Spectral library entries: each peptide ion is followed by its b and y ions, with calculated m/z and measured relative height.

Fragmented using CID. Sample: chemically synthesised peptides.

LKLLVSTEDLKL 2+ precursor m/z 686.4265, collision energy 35
1130.667 100% "y10"
999.572 99% "b9"
805.430 91% "y7"
1112.656 81% "b10"
904.499 78% "y8"
567.423 60% "b5"
1017.583 51% "y9"
620.879 48% "b11 2+"
373.281 35% "y3"
468.354 24% "b4"
242.186 23% "b2"
629.884 23% "y11 2+"
355.270 22% "b3"
654.455 15% "b6"
718.398 15% "y6"
260.197 13% "y2"
884.545 11% "b8"
488.308 9% "y4"
617.350 7% "y5"
755.503 6% "b7"
452.753 1% "y8 2+"
500.290 1% "b9 2+"
1240.751 1% "b11"

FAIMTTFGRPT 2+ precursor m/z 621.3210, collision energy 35
1025.524 100% "b9"
430.241 38% "y4"
779.405 38% "y7"
577.309 37% "y5"
217.118 33% "y2"
561.792 33% "b10 2+"
678.357 31% "y6"
910.445 31% "y8"
512.268 20% "y9 2+"
547.787 17% "y10 2+"
332.197 15% "b3"
513.266 15% "b9 2+"
564.285 12% "b5"
812.401 12% "b7"
1023.529 11% "y9"
373.219 9% "y3"
463.237 8% "b4"
219.113 7% "b2"
665.333 7% "b6"
869.423 5% "b8"
390.206 1% "y7 2+"

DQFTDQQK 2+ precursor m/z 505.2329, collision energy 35
766.373 100% "y6"
244.093 50% "b2"
619.305 42% "y5"
391.161 16% "b3"
518.257 13% "y4"
492.209 8% "b4"
403.230 6% "y3"
447.719 5% "y7 2+"
607.236 5% "b5"
863.353 5% "b7"
735.294 4% "b6"
275.171 3% "y2"
383.690 2% "y6 2+"

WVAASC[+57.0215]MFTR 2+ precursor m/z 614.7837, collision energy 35
943.412 100% "y8"
801.338 24% "y6"
872.375 20% "y7"
286.155 19% "b2"
714.306 10% "y5"
357.192 9% "b3"
428.229 5% "b4"
423.235 4% "y3"
554.276 4% "y4"
276.167 3% "y2"
515.261 3% "b5"
472.210 2% "y8 2+"
806.332 2% "b7"
953.401 2% "b8"
1042.481 2% "y9"
675.292 1% "b6"
1054.448 1% "b9"

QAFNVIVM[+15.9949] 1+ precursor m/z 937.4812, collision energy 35
772.435 100% "b7"
673.367 80% "b6"
560.283 28% "b5"
738.385 28% "y6"
378.206 11% "y3"
591.317 11% "y5"
477.274 7% "y4"
461.214 4% "b4"
265.122 2% "y2"

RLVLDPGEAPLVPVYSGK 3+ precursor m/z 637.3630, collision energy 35
480.282 100% "y9 2+"
959.556 50% "y9"
951.526 38% "b9"
476.267 36% "b9 2+"
650.351 33% "y6"
515.800 29% "y10 2+"
880.489 23% "b8"
630.869 17% "b12 2+"
440.748 16% "b8 2+"
597.372 15% "b5"
581.335 11% "b11 2+"
749.419 11% "y7"
524.793 10% "b10 2+"
853.977 6% "b16 2+"
862.503 5% "y8"
482.345 4% "b4"
657.359 4% "y13 2+"
751.446 4% "b7"
325.679 3% "y6 2+"
376.227 3% "b7 2+"
580.322 3% "y11 2+"
810.461 3% "b15 2+"
882.488 3% "b17 2+"
1030.593 3% "y10"
454.230 2% "y4"
291.166 1% "y3"
369.261 1% "b3"
375.213 1% "y7 2+"
694.425 1% "b6"

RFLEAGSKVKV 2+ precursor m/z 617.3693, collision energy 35
558.830 100% "b10 2+"
988.557 39% "b9"
494.782 32% "b9 2+"
889.489 32% "b8"
546.303 14% "b4"
560.377 13% "y5"
246.181 11% "y2"
761.394 11% "b7"
417.261 10% "b3"
539.319 8% "y10 2+"
345.250 6% "y3"
688.435 5% "y7"
473.345 4% "y4"
674.362 4% "b6"
445.248 2% "b8 2+"

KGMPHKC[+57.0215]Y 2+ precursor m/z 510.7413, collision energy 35
420.204 100% "b7 2+"
679.371 58% "b6"
342.112 41% "y2"
704.318 40% "y5"
551.276 27% "b5"
892.380 22% "y7"
470.207 21% "y3"
317.164 12% "b3"
446.694 12% "y7 2+"
340.189 8% "b6 2+"
607.266 6% "y4"
186.124 4% "b2"
414.217 4% "b4"
182.081 3% "y1"
835.359 3% "y6"
352.663 2% "y5 2+"
418.183 2% "y6 2+"

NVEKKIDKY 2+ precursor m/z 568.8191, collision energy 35
478.282 100% "b8 2+"
827.462 23% "b7"
923.520 20% "y7"
310.176 15% "y2"
794.477 11% "y6"
511.798 9% "y8 2+"
666.382 9% "y5"
214.119 7% "b2"
712.435 6% "b6"
343.161 5% "b3"
425.203 5% "y3"
462.263 5% "y7 2+"
538.287 4% "y4"
955.557 4% "b8"
182.081 3% "y1"
599.351 3% "b5"
397.742 1% "y6 2+"
414.235 1% "b7 2+"

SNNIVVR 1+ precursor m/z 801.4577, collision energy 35
429.209 100% "b4"
528.278 85% "b5"
316.125 74% "b3"
627.346 46% "b6"
600.383 40% "y5"
373.256 23% "y3"
486.340 23% "y4"
274.187 15% "y2"
714.426 7% "y6"

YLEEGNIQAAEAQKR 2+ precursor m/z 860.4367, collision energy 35
901.485 100% "y8"
773.426 71% "y7"
702.389 48% "y6"
722.363 46% "y13 2+"
1185.633 46% "y11"
1014.569 39% "y9"
657.842 35% "y12 2+"
502.310 33% "y4"
631.352 30% "y5"
593.320 21% "y11 2+"
1128.612 19% "y10"
819.388 17% "b7"
778.905 16% "y14 2+"
1314.676 15% "y12"
1443.719 12% "y13"
431.272 9% "y3"
706.304 7% "b6"
277.155 5% "b2"
507.788 5% "y9 2+"
1018.484 5% "b9"
1218.564 5% "b11"
303.214 4% "y2"
406.197 4% "b3"
535.240 4% "b4"
947.447 4% "b8"
1089.521 4% "b10"
564.810 3% "y10 2+"
1417.659 3% "b13"
1545.754 3% "b14"
592.261 2% "b5"
1289.601 2% "b12"

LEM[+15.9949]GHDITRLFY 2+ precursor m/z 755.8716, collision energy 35
665.335 100% "b11 2+"
591.800 59% "b10 2+"
634.808 36% "y10 2+"
699.277 26% "b6"
535.258 21% "b9 2+"
812.466 21% "y6"
927.493 16% "y7"
598.335 11% "y4"
1182.594 8% "b10"
329.150 7% "y2"
532.780 7% "y8 2+"
1064.552 7% "y8"
1069.510 7% "b9"
584.250 5% "b5"
1121.574 5% "y9"
390.169 3% "b3"
913.408 3% "b8"
243.134 1% "b2"
447.191 1% "b4"
561.291 1% "y9 2+"
1268.609 1% "y10"